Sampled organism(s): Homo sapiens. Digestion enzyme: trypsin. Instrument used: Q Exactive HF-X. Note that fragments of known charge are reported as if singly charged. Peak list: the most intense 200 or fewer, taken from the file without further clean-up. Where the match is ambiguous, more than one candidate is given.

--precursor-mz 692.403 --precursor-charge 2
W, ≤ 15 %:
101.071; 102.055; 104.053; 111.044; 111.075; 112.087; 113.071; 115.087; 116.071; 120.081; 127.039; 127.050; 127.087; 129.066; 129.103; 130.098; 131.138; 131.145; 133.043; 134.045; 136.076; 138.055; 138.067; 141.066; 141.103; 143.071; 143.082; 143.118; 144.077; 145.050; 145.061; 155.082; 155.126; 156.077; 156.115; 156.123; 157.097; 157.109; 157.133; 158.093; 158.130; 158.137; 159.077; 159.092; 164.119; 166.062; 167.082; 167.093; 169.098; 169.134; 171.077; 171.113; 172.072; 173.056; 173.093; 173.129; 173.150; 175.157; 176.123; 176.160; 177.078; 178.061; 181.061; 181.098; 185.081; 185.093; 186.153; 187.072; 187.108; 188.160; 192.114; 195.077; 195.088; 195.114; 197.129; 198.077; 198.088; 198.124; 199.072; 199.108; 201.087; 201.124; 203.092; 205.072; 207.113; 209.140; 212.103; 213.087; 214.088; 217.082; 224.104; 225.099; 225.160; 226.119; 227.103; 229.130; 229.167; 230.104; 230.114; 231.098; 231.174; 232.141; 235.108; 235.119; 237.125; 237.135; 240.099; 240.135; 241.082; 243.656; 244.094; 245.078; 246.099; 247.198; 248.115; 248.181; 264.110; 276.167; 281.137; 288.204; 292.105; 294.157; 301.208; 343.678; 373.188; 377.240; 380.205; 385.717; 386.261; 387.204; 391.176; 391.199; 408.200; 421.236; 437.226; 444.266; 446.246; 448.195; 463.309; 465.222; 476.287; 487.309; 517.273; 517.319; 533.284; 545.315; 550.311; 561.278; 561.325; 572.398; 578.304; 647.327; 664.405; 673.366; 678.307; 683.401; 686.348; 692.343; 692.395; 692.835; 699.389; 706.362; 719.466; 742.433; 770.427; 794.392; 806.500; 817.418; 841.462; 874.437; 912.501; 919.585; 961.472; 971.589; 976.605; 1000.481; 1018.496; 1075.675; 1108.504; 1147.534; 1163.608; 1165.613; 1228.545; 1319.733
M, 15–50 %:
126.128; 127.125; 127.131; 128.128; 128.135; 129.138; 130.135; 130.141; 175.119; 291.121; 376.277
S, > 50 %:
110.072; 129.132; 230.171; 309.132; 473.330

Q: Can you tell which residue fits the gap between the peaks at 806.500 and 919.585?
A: That is a gap of 113.085, so it matches leucine or isoleucine (L/I) (residue mass 113.084).

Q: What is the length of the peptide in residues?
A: 11 residues in total.

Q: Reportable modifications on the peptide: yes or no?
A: Yes, report a TMT 6/10/11-plex tag on K11.

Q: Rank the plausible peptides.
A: NGHVGISFVPK(+229.16)
Certainty: 99%

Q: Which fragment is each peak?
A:
473.330  y2
309.132  b3
129.132  tag reporter
110.072  Imm-H
230.171  whole tag
128.128  tag reporter
127.131  tag reporter
130.141  tag reporter
126.128  tag reporter
127.125  tag reporter
130.135  tag reporter
129.138  tag reporter
128.135  tag reporter
291.121  b3-H2O
376.277  y1
806.500  y5
209.140  internal HV-CO
465.222  b5
292.105  b3-NH3
976.605  y7
408.200  b4
572.398  y3
237.135  internal HV
195.088  internal GH
120.081  Imm-F
380.205  a4
235.108  internal SF
231.174  whole tag iso1
281.137  a3
294.157  internal GHV
448.195  b5-NH3
578.304  b6
719.466  y4
550.311  a6
131.138  tag reporter
171.113  internal GI
167.093  internal GH-CO
391.176  b4-NH3
1075.675  y8
207.113  internal SF-CO
111.075  Imm-H iso1
201.124  internal IS
131.145  tag reporter
437.226  a5
197.129  internal VP
561.278  b6-NH3
169.134  internal VP-CO
129.103  internal VG-CO
173.129  internal IS-CO
143.118  internal GI-CO
647.327  b7-H2O
683.401  precursor-H2O^2
172.072  b2
794.392  b8-H2O
919.585  y6
144.077  a2
157.097  internal VG

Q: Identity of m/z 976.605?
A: m/z 976.605 is identified as y7, representing the last 7 residues (GISFVPK), charge 1+.

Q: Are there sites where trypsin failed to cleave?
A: The peptide contains none.